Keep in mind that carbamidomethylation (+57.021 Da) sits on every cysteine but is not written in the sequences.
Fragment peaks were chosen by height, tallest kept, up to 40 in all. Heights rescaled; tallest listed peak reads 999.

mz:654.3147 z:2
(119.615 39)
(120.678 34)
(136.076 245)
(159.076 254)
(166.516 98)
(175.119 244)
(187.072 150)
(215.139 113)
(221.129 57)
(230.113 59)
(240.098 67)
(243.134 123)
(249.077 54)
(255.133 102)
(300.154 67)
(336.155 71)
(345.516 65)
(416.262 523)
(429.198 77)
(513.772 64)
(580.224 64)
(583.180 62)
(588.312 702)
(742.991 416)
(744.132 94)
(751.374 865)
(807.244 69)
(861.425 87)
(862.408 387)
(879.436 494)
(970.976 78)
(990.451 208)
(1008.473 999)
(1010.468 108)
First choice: N(deam)AIEQYGDQLR
Confidence: confident, 98%
Chemical formula: C55H86N16O21; Theoretical neutral mass: 1306.6153 Da; Backbone bonds with an ion: 7 of 10; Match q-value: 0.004
Labelled peaks:
y_1 175.119
y_3 416.262
y_5 588.312
y_6 751.374
y_7 879.436
y_8 1008.473
b_2 187.072
b_3 300.154
b_4 429.198
y_7-H2O 861.425
y_7-NH3 862.408
a_2 159.076
internal IE-CO 215.139
internal IE 243.134
imm Y 136.076

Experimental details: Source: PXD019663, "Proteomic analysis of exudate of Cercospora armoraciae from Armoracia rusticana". In terms of species, the sample is from Cercospora armoraciae. Sample conditions: material: hyphal exudate droplets; medium: potato dextrose agar; time: 20 days growth. enzyme=trypsin. Recorded on Orbitrap Fusion Lumos.